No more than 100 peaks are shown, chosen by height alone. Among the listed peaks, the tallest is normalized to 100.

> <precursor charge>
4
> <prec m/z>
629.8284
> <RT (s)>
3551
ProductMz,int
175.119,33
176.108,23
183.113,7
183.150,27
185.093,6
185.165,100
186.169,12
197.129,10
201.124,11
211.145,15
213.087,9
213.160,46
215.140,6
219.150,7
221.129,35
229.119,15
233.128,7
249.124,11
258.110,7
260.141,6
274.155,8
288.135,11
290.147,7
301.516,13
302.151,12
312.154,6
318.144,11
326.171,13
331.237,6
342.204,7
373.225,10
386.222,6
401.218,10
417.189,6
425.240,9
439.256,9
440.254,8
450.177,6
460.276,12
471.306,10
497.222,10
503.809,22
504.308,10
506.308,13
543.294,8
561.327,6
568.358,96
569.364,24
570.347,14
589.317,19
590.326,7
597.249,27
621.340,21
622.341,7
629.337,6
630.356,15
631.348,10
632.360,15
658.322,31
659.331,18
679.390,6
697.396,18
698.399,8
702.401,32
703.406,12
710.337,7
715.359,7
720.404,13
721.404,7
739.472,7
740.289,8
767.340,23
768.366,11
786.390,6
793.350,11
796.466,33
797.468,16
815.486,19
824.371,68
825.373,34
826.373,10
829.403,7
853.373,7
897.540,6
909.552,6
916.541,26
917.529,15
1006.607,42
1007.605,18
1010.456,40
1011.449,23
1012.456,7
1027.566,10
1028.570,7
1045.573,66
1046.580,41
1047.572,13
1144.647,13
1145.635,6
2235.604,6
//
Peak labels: 175.119 (y1 +R), 471.306 (y4 +PAK), 568.358 (y5 +P), 697.396 (y6 +E), 796.466 (y7 +V), 909.552 (y8 +I), 1006.607 (y9 +P), 503.809 (y9++), 561.327 (y10++ +D), 632.360 (y12++ +AA), 740.289 (b7), 853.373 (b8 +L), 679.390 (y6-H2O), 258.110 (int. AAD), 302.151 (int. PGF), 318.144 (int. GPY), 326.171 (int. DPI), 401.218 (int. PGFV), 425.240 (int. DPIV), 439.256 (int. PIVE), 543.294 (int. PGFVAA), 504.308 (y9++ isotope), 569.364 (y5 isotope), 698.399 (y6 isotope), 797.468 (y7 isotope), 1007.605 (y9 isotope)
What it could be: {"SGYDGPYLPGFVAADPIVEPPAKR": "good"}
Modifications: none | Chemical formula: C117H174N28O34 | Explained intensity: 27% | Bond coverage: 11 of 23
Another precursor seems to contribute: IVETLIEEALK, 2+, precursor 629.37. Ions: 213.160 (b2), 331.237 (y3), 342.204 (b3), 460.276 (y4), 589.317 (y5), 702.401 (y6), 815.486 (y7), 916.541 (y8), 1045.573 (y9), 1144.647 (y10)

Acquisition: Species of origin: Streptomyces peucetius subsp. caesius. The industrial Streptomyces peucetius strain G001 was engineered with aclarubicin and rhodomycin pathway genes and a dnrS deletion to produce N,N-dimethylated anthracyclines. Label-free quantitative proteomics of the engineered strain MAG304, grown in E1 medium and harvested after 2, 3 or 4 days, was used to check whether the P450 DoxA is abundant enough. The protein sample was treated with trypsin for digestion. Fragmentation by HCD; spectra measured on Q Exactive HF.